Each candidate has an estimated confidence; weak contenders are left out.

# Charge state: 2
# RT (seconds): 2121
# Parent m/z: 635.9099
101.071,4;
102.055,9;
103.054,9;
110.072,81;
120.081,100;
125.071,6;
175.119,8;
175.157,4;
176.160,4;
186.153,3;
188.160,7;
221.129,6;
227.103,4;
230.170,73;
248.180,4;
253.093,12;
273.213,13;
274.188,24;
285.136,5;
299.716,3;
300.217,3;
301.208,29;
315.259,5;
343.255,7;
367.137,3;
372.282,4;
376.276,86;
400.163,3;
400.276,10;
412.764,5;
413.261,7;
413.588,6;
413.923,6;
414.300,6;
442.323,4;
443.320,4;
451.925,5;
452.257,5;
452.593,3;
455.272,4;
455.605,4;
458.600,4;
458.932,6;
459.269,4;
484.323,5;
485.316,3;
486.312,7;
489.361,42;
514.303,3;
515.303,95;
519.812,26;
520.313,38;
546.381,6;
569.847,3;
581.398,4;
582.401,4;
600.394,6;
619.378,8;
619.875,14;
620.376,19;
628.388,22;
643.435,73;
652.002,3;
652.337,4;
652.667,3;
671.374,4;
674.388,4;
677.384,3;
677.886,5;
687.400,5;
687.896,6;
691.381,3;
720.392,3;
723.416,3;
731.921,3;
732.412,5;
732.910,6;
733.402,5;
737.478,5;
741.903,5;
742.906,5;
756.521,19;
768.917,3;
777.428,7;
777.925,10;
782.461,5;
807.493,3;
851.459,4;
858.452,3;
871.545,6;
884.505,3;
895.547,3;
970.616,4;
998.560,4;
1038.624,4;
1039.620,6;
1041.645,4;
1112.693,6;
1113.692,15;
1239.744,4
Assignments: cleaved tag (230.170); a1 (273.213); b1 (301.208); a2 (372.282); y1 (376.276); b2 (400.276); y2 (489.361); b3 (515.303); y3 (546.381); a4 (600.394); b4 (628.388); y4 (643.435); y5 (756.521); b6 (782.461); y6 (871.545); b7 (895.547); y7 (970.616)
Rank 1: (tmt)-AVDIPGLK(tmt) [99%]
Modified residues: a TMT 6/10/11-plex tag on the N-terminus and a TMT 6/10/11-plex tag on K8
Chemical formula: C53[13C]8H105N11[15N]2O15
Calculated mass: 1269.8062 Da
Share of listed intensity explained: 42%
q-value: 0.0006
Protein's organism: Homo sapiens

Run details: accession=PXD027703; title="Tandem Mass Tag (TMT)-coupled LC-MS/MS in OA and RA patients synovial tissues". This one is from Homo sapiens. Recorded for this sample: run type: fraction series; material: synovial tissue; mixed groups: rheumatoid arthritis pools and osteoarthritis pools; extract: high pH reversed-phase peptide fraction. The digesting enzyme was trypsin. Data were collected with HCD fragmentation on Q Exactive.